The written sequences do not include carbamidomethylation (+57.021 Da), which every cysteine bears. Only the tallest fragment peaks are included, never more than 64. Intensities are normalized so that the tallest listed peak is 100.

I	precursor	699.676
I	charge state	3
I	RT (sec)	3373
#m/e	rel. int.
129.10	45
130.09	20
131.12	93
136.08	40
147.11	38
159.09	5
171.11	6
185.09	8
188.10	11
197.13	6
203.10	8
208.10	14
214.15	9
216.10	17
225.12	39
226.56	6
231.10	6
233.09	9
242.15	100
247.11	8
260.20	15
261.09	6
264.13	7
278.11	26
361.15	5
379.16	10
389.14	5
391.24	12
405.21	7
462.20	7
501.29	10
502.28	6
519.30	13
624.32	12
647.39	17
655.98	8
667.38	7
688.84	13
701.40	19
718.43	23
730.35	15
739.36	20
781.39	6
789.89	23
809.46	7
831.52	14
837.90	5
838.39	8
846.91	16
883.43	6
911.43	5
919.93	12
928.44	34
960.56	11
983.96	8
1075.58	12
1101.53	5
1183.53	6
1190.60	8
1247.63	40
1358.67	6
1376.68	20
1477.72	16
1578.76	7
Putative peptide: LQYNTTEGDDELAKQMIK (prob. 99%)
Modified residues: none
Formula: C89H145N23O33S
Cleavages seen: 16 of 17
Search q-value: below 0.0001
Protein: Transcriptional regulator with HTH domain and aminotransferase domain (Ferpe_0343, H9UAE1)
Species: Fervidobacterium pennivorans
Neutral mass: 2096.006 Da
Stretches of unproven order: L1-Q2
Peak assignments:
129.10  y1-H2O
130.09  y1-NH3
136.08  imm. Y
147.11  y1
185.09  internal-TT-H2O
188.10  internal-NT-CO
203.10  internal-TT
214.15  a2
216.10  internal-NT
225.12  b2-NH3
231.10  internal-TE
242.15  b2
260.20  y2
278.11  internal-YN
361.15  internal-YNT-H2O
379.16  internal-YNT
391.24  y3
405.21  b3
501.29  y4-H2O
519.30  y4
624.32  y11(2+)
647.39  y5
688.84  y12(2+)
701.40  y6-NH3
718.43  y6
730.35  y13-H2O(2+)
739.36  y13(2+)
789.89  y14(2+)
831.52  y7
837.90  y15-H2O(2+)
838.39  y15-NH3(2+)
846.91  y15(2+)
919.93  y16-NH3(2+)
928.44  y16(2+)
960.56  y8
983.96  y17-NH3(2+)
1075.58  y9
1190.60  y10
1247.63  y11
1358.67  y12-H2O
1376.68  y12
1477.72  y13
1578.76  y14

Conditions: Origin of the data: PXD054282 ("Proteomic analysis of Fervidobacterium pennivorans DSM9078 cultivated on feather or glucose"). The biological material was derived from Fervidobacterium pennivorans DSM 9078. Conditions of this sample: strain: DSM 9078; genome: CP003260. Protease: trypsin. MS/MS acquired on Orbitrap Exploris 480.